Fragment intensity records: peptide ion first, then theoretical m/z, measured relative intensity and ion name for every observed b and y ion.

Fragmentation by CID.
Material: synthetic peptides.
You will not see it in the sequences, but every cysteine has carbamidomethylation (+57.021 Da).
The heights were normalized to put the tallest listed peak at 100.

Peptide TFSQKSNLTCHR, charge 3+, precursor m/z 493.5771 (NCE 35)
249.123; 9 b2
287.132; 1 y4++
312.178; 1 y2
343.674; 1 y5++
444.211; 1 y7++
453.738; 2 b8++
464.214; 1 b4
472.209; 11 y3
508.259; 3 y8++
572.288; 3 y9++
573.256; 7 y4
584.277; 4 b10++
615.804; 100 y10++
689.338; 8 y11++

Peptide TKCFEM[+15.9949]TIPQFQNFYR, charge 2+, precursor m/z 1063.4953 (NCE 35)
390.181; 1 b3
485.251; 1 y3
599.294; 3 y4
666.292; 2 b5
727.352; 3 y5
813.327; 2 b6
874.421; 6 y6
914.375; 2 b7
948.924; 1 y14++
1002.479; 2 y7
1027.459; 34 b8
1099.532; 100 y8
1212.616; 6 y9
1252.570; 2 b10
1313.664; 3 y10
1399.638; 2 b11
1460.699; 5 y11
1527.697; 2 b12
1736.810; 2 y13
1951.872; 1 b15

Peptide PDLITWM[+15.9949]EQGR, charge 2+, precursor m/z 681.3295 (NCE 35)
213.087; 10 b2
232.140; 3 y2
326.171; 34 b3
360.199; 5 y3
411.682; 20 y6++
439.255; 18 b4
462.206; 1 y7++
489.242; 10 y4
540.303; 10 b5
575.290; 5 y9++
632.803; 1 y10++
636.277; 17 y5
726.382; 6 b6
822.356; 36 y6
873.417; 4 b7
923.404; 100 y7
1002.460; 3 b8
1036.488; 20 y8
1130.519; 6 b9
1149.572; 10 y9
1187.540; 3 b10
1264.599; 2 y10

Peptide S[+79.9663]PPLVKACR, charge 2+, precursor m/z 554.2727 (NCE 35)
406.187; 1 y3
422.247; 9 y7++
470.773; 100 y8++
534.282; 3 y4
633.350; 2 y5
746.434; 2 y6

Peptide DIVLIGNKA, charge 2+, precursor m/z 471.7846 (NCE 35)
218.150; 3 y2
229.118; 46 b2
328.187; 50 b3
332.193; 7 y3
357.729; 10 y7++
389.214; 87 y4
414.271; 3 y8++
427.261; 100 b8++
441.271; 61 b4
502.298; 51 y5
554.355; 95 b5
611.376; 7 b6
615.382; 58 y6
714.451; 65 y7
725.419; 8 b7
853.514; 27 b8

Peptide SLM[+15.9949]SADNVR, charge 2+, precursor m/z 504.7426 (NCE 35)
175.119; 3 y1
201.123; 6 b2
274.187; 3 y2
348.159; 5 b3
388.230; 13 y3
404.685; 100 y7++
435.191; 3 b4
461.227; 4 y8++
574.294; 11 y5
621.255; 3 b6
661.326; 45 y6
735.298; 2 b7
808.362; 33 y7
834.366; 3 b8

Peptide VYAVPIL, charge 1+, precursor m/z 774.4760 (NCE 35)
245.186; 2 y2
263.139; 8 b2
334.176; 12 b3
342.239; 100 y3
433.245; 24 b4
441.307; 3 y4
512.344; 5 y5
530.297; 7 b5
643.381; 98 b6

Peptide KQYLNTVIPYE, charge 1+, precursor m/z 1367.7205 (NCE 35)
533.308; 2 b4
647.351; 2 b5
748.399; 3 b6
847.467; 16 b7
960.551; 100 b8
1057.604; 2 b9
1220.667; 14 b10